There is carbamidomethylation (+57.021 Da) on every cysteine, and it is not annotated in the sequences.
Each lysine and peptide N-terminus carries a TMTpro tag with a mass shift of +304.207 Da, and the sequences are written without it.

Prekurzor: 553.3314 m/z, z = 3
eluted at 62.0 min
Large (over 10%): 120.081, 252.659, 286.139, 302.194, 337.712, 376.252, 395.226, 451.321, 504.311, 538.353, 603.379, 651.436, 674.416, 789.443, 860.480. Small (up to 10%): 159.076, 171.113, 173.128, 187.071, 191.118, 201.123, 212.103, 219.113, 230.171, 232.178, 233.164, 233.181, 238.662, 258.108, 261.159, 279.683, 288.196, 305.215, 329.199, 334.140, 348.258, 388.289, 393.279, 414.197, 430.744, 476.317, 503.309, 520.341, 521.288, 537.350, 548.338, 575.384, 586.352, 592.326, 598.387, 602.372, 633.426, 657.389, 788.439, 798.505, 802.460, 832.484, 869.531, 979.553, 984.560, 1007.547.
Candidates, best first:
#1 AQVADAFLSK - near certain
Formula: C63[13C]14H126N14[15N]4O21; Precursor mass error: +1.7 ppm; Bond coverage: 9 of 9; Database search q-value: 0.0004; Source protein: Conserved oligomeric Golgi complex subunit 6 (COG6, Q9Y2V7); Residues: 150-159; Organism: Homo sapiens; Observed mass: 1656.972 Da
Interpreted peaks:
120.081: immonium F
159.076: internal AD-CO
171.113: internal VA
173.128: internal LS-CO
187.071: internal AD
191.118: internal AF-CO
201.123: internal LS
219.113: internal AF
233.164: internal FL-CO
258.108: internal ADA
261.159: internal FL
286.139: internal VAD
305.215: cleaved tag
334.140: internal DAF
348.258: a1
376.252: b1
414.197: internal QVAD
451.321: y1
476.317: a2
504.311: b2
520.341: y2-H2O
538.353: y2
575.384: a3
586.352: b3-NH3
603.379: b3
633.426: y3-H2O
651.436: y3
657.389: b4-NH3
674.416: b4
789.443: b5
798.505: y4
832.484: a6
860.480: b6
979.553: a7
984.560: y6
1007.547: b7

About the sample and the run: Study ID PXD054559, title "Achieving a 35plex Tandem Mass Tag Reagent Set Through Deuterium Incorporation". The sample was obtained from Homo sapiens. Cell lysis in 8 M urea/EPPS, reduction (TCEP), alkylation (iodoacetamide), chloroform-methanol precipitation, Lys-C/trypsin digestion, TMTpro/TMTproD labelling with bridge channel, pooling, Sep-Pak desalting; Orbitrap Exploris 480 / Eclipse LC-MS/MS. Sample details: material: cells. Proteins were subjected to digestion with trypsin. Fragmentation was carried out by HCD.